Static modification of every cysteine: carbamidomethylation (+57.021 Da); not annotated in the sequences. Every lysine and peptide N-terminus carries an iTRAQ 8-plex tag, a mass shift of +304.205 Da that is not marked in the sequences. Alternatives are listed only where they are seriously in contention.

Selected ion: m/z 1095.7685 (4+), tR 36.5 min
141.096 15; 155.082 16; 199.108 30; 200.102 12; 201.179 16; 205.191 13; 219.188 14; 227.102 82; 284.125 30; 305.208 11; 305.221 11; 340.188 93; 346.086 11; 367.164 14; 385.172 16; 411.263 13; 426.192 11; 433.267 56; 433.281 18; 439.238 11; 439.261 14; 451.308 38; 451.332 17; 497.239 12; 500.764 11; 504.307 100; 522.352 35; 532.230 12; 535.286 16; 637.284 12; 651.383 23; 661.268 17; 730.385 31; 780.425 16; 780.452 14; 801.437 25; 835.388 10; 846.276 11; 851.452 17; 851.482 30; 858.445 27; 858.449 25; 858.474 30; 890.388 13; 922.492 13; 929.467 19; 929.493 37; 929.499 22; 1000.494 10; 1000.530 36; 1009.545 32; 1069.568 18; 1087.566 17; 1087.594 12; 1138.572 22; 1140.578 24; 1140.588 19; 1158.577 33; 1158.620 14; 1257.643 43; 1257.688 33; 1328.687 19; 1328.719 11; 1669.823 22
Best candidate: QAPEAGAASAVAQEENDDDVPELVPGETFESAAEEAK
ID confidence: 90%
Calculated monoisotopic mass: 4379.1026 Da
Precursor error: -13.2 ppm
Cleavages seen: 16 of 36
Residues the ladder does not order: P3-A5, Q13-V24, P25-F29, S31-A32, A36-K37
Labelled peaks: b(2) = 504.307, int(PEL) = 340.188, b(1) = 433.267, b(8) = 1000.530, y(2) = 522.352, b(11) = 1257.688, y(7) = 1009.545, int(PGE) = 284.125, b(6) = 858.474, y(5) = 851.482, b(5) = 801.437, b(7) = 929.499, y(13) = 1669.823, y(8) = 1138.572, b(10)-H2O = 1140.588, b(9)-H2O = 1069.568, b(9) = 1087.566, int(PGET) = 385.172, b(10) = 1158.620, y(4) = 780.452, int(AGA) = 200.102, int(PEAGAA) = 497.239, b(12) = 1328.719, int(DDD) = 346.086

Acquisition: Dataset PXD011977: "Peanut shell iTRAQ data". Sample species: Arachis hypogaea. The sample: run type: fraction series; material: shell; extract: high-pH reversed-phase peptide fraction; itraq channels: mixed treatment conditions. The proteins had been digested by trypsin. What were the spectra measured on? TripleTOF 5600.